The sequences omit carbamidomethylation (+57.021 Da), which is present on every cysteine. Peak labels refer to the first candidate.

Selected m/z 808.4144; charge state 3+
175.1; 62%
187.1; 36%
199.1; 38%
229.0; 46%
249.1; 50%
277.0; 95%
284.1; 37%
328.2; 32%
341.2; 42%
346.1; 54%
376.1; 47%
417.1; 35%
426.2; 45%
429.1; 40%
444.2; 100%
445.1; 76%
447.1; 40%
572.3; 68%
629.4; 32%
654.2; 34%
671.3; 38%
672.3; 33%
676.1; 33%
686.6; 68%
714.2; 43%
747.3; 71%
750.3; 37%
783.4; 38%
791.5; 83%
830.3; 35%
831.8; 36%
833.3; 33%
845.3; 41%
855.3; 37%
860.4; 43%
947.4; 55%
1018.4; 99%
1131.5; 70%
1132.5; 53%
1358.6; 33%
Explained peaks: y4 at 444.2 | y5 +K at 572.3 | y8 +DEM at 947.4 | y9 +A at 1018.4 | y10 +I at 1131.5 | y12 +NI at 1358.6 | b2 +FE at 277.0 | b6 at 676.1 | b3-H2O at 346.1 | a2 at 249.1 | y10 iso1 at 1132.5
Possible sequences:
  FESVVNNFQNIIADEMKPTVK | 0.90
Modifications: none | Theoretical neutral mass: 2422.2202 Da | Mass error: +0.5 ppm | Bond coverage: 8 of 20 | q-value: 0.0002 | Species: Trichodesmium erythraeum | Measured neutral mass: 2422.221 Da

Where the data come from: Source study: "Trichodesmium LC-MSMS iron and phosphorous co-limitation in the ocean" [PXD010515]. The sample derives from Trichodesmium erythraeum IMS101. Recorded for this sample: strain: IMS101. Digestion of the proteins employed trypsin. Spectra from Orbitrap Fusion. MS2 resolution: low (0.5 m/z tolerance).